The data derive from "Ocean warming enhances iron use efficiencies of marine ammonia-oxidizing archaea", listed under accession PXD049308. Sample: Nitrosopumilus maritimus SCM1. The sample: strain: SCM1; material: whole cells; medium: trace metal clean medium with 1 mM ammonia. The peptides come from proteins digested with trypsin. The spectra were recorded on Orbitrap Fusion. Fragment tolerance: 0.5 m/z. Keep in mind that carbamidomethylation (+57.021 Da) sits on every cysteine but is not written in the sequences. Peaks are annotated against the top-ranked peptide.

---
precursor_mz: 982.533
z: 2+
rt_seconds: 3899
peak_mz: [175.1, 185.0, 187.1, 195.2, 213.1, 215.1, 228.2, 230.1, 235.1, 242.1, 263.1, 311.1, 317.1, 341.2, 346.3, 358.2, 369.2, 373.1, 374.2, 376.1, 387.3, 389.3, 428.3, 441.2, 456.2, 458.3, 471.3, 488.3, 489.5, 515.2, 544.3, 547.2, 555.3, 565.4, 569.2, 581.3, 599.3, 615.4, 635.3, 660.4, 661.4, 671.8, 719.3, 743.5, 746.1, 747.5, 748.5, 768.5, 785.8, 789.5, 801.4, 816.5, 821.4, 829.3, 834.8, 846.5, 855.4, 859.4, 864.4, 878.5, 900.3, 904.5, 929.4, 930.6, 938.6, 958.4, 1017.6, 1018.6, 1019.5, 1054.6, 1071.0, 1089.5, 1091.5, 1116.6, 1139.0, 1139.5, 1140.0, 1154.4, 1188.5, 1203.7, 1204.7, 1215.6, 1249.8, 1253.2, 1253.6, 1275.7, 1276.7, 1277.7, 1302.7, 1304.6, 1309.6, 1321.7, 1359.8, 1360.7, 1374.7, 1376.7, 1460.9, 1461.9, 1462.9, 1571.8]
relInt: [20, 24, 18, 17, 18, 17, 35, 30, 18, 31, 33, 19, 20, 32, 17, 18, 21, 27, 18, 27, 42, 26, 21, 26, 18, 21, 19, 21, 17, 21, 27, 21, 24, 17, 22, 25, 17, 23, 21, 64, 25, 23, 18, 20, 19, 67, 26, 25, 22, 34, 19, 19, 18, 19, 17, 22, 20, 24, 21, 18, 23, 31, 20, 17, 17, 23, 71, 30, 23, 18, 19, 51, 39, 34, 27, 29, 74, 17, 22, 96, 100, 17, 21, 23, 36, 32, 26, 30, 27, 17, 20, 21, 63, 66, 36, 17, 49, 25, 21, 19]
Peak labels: 175.1 = y1, 387.3 = y3, 488.3 = y4, 789.5 = y7, 904.5 = y8, 1017.6 = y9, 1116.6 = y10, 1203.7 = y11, 1302.7 = y12, 1359.8 = y13, 1460.9 = y14, 263.1 = b2, 376.1 = b3, 471.3 = y4-NH3, 358.2 = b3-H2O, 929.4 = b9-H2O, 1215.6 = b12-NH3, 235.1 = a2, 1018.6 = y9 iso1, 1360.7 = y13 iso1, 1461.9 = y14 iso1
Peptide candidates:
1. DFIQTGVSVIDGMITLVR: 0.99
PTMs: none
Molecular formula: C87H146N22O27S
Monoisotopic mass: 1963.0448 Da
From protein: A-type ATP synthase subunit B (atpB, A9A2Q9)
Organism: Nitrosopumilus maritimus
Residues whose order the peaks leave open: D1-F2, G12-I14, L16-V17